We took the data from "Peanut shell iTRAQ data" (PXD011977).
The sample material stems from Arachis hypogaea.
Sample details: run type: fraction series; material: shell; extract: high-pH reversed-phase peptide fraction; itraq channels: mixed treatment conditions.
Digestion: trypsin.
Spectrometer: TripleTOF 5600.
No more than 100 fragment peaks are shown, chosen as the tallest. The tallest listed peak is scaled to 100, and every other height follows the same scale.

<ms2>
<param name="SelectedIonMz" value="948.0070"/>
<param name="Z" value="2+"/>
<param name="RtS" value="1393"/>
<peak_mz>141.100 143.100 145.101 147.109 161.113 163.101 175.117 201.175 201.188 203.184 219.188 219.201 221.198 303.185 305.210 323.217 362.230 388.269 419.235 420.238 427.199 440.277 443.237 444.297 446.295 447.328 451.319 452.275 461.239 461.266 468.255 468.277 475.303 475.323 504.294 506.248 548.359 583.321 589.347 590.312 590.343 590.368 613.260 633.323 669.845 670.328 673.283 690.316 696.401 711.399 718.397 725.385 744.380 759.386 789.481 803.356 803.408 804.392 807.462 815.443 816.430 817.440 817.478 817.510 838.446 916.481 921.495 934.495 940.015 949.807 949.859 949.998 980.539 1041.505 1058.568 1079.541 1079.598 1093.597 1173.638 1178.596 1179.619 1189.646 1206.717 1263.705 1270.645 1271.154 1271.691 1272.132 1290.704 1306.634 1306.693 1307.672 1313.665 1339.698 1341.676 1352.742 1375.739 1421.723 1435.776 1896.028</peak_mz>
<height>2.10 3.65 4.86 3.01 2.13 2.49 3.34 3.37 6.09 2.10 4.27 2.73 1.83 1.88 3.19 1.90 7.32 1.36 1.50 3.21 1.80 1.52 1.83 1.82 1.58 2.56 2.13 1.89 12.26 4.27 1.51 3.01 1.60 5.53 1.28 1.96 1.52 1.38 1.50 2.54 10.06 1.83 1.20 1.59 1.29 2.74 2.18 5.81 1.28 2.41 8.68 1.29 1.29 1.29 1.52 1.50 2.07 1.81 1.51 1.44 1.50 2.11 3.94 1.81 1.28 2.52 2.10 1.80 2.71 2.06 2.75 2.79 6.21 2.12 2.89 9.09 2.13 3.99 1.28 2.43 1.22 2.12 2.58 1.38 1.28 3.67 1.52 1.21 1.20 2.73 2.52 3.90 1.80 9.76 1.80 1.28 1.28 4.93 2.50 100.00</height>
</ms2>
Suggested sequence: [iTRAQ8plex]-GINQVYIIGGDGTQR (strong)
Modified residues: an iTRAQ 8-plex tag on the N-terminus | Formula: C75[13C]7H135N24[15N]O26 | Theoretical neutral mass: 1894.0215 Da | Precursor error: -11.6 ppm | Matched intensity: 17% | Source protein: ATP-dependent 6-phosphofructokinase (PFK, A0A445D399) | Protein positions: 231-245 | Species: Arachis hypogaea | Observed mass: 1893.999 Da
Assignments: 175.117: y1, 305.210: tag ion, 362.230: b1, 443.237: y4-H2O, 447.328: a2, 461.239: y4, 475.323: b2, 589.347: b3, 673.283: y7-NH3, 690.316: y7, 803.408: y8, 916.481: y9, 1079.541: y10, 1178.596: y11, 1306.693: y12